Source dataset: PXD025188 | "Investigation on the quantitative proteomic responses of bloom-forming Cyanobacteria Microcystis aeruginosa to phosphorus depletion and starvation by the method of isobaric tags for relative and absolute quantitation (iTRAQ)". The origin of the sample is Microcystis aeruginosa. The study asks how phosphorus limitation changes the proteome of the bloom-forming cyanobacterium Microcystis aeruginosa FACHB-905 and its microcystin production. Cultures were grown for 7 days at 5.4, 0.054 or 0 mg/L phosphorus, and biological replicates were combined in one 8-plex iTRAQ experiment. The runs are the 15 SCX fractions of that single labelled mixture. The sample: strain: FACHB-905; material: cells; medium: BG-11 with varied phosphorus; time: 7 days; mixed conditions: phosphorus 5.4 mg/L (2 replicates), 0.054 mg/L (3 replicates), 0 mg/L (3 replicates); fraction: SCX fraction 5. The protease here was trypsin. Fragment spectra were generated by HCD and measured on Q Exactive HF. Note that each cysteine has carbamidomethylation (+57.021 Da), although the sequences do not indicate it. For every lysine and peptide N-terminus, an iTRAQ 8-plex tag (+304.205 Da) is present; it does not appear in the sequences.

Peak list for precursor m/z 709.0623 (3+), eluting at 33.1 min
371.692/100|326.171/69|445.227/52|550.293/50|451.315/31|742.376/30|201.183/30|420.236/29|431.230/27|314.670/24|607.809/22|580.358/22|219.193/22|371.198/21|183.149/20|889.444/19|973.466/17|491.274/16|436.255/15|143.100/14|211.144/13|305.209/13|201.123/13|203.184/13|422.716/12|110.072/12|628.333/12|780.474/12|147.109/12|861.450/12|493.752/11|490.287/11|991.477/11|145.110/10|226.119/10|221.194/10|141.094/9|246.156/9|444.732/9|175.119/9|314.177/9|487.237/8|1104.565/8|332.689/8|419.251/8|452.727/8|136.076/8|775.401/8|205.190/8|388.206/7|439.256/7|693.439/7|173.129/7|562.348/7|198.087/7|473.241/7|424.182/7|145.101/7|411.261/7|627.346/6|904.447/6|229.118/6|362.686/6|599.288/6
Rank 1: MNPQESLLQSIEK
Probability correct: 99%
Elemental formula: C78[13C]14H157N23[15N]2O29S; Theoretical neutral mass: 2124.1710 Da; Mass error: -2.8 ppm; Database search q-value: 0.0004; Taxon: Microcystis aeruginosa; Neutral mass: 2124.165 Da
Annotation:
371.692/100 "?"|326.171/69 "?"|445.227/52 "?"|550.293/50 "b2"|451.315/31 "y1"|742.376/30 "?"|201.183/30 "?"|420.236/29 "?"|431.230/27 "?"|314.670/24 "?"|607.809/22 "?"|580.358/22 "y2"|219.193/22 "?"|371.198/21 "?"|183.149/20 "?"|889.444/19 "?"|973.466/17 "b6-H2O"|491.274/16 "?"|436.255/15 "b1"|143.100/14 "?"|211.144/13 "?"|305.209/13 "cleaved tag"|201.123/13 "?"|203.184/13 "?"|422.716/12 "?"|110.072/12 "?"|628.333/12 "?"|780.474/12 "y4"|147.109/12 "?"|861.450/12 "?"|493.752/11 "?"|490.287/11 "?"|991.477/11 "b6"|145.110/10 "?"|226.119/10 "?"|221.194/10 "?"|141.094/9 "?"|246.156/9 "?"|444.732/9 "?"|175.119/9 "?"|314.177/9 "?"|487.237/8 "?"|1104.565/8 "b7"|332.689/8 "?"|419.251/8 "?"|452.727/8 "?"|136.076/8 "?"|775.401/8 "b4"|205.190/8 "?"|388.206/7 "?"|439.256/7 "?"|693.439/7 "y3"|173.129/7 "?"|562.348/7 "y2-H2O"|198.087/7 "?"|473.241/7 "?"|424.182/7 "?"|145.101/7 "?"|411.261/7 "?"|627.346/6 "?"|904.447/6 "b5"|229.118/6 "?"|362.686/6 "?"|599.288/6 "?"